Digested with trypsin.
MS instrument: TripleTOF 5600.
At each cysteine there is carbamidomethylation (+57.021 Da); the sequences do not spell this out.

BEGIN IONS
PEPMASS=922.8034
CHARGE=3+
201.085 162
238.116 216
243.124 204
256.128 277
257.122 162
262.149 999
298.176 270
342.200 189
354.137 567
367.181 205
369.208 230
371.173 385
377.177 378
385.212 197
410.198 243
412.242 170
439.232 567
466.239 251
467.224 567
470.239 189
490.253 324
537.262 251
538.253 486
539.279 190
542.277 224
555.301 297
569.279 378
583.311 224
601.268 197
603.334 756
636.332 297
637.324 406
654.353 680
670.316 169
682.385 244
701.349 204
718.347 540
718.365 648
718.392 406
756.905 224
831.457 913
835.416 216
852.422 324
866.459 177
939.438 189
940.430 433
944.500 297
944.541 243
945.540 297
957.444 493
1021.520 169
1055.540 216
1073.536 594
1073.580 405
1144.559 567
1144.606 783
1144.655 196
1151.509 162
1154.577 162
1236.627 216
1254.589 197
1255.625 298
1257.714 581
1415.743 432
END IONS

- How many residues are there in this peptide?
  Residues: 26.

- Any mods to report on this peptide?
  None.

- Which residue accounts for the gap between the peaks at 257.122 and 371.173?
  Here the gap is 114.051, a match for asparagine (N) with its residue mass of 114.043.

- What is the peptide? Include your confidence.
  QQNLAVSESPVTPSALAELLDLLDSR [confident, 99%]

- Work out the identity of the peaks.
  internal AE = 201.085, internal PSA-H2O = 238.116, internal PSA = 256.128, b2 = 257.122, y2 = 262.149, internal PVT = 298.176, internal LLD = 342.200, b3-NH3 = 354.137, internal PSAL = 369.208, b3 = 371.173, y3 = 377.177, b4-H2O = 466.239, b4-NH3 = 467.224, y4 = 490.253, b5-NH3 = 538.253, y5 = 603.334, b6-H2O = 636.332, b6-NH3 = 637.324, b6 = 654.353, y6-NH3 = 701.349, y6 = 718.365, y14^2 = 756.905, y7 = 831.457, b8-H2O = 852.422, b9-H2O = 939.438, b9-NH3 = 940.430, y8 = 944.541, b9 = 957.444, y9 = 1073.580, y10 = 1144.606, b12-H2O = 1236.627, y11 = 1257.714, y13 = 1415.743

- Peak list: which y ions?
  y2, y3, y4, y5, y6, y7, y8, y9, y10, y11, y13 and y14.

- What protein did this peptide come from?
  Glutamyl-tRNA(Gln) amidotransferase subunit B, mitochondrial (GATB, O75879), residues 436 to 461.

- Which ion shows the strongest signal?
  That peak, m/z 262.149, is y2: the last 2 residues (SR), charge 1+.

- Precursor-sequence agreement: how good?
  The error is -20.3 ppm, given a calculated m/z of 922.8222.